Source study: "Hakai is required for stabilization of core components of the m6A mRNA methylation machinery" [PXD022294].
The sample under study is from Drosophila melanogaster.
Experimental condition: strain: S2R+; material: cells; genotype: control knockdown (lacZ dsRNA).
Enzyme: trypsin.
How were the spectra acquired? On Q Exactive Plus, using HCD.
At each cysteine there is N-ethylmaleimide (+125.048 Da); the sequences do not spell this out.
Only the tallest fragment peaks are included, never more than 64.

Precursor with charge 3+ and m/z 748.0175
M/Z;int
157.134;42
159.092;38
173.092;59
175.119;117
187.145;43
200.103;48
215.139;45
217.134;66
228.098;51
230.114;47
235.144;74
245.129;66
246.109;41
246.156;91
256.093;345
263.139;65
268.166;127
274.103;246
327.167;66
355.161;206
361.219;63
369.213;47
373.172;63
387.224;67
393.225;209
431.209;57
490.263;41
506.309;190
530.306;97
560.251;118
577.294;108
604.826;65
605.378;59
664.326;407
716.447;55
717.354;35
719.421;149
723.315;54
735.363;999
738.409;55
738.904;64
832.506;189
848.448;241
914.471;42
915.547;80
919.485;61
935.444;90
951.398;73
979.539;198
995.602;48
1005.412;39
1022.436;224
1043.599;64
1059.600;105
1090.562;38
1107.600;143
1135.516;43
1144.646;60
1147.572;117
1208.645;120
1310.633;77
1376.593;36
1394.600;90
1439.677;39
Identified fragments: 175.119 y1+ | 361.219 y3+ | 490.263 y4+ | 577.294 y5+ | 664.326 y6+ | 735.363 y7+ | 848.448 y8+ | 919.485 y9+ | 1147.572 y12+ | 1310.633 y13+ | 1439.677 y14+ | 935.444 y17++ | 274.103 b3+ | 373.172 b4+ | 1394.600 b13+ | 717.354 y7-H2O+ | 256.093 b3-H2O+ | 355.161 b4-H2O+ | 1376.593 b13-H2O+ | 246.109 a3+ | 217.134 PF-CO internal | 245.129 PF internal | 431.209 PFW internal | 560.251 PFWE internal | 723.315 PFWEY internal | 159.092 imm(W)
Peptide: DGTVPFWEYGGNAIASSESVR (prob. 99%)
Formula: C99H144N26O34
Calculated monoisotopic mass: 2241.0338 Da
Precursor error: -1.4 ppm
Explained intensity: 54%
Protein match: Ergic53, isoform A (ergic53, Q9V3A8)
Likely interfering peptide: ATLTQM(ox)LNVIFAR/2 at m/z 747.41, with 173.092 b2+ | 246.156 y2+ | 387.224 b4+ | 393.225 y3+ | 506.309 y4+ | 605.378 y5+ | 719.421 y6+ | 832.506 y7+ | 979.539 y8+ | 1107.600 y9+ | 1208.645 y10+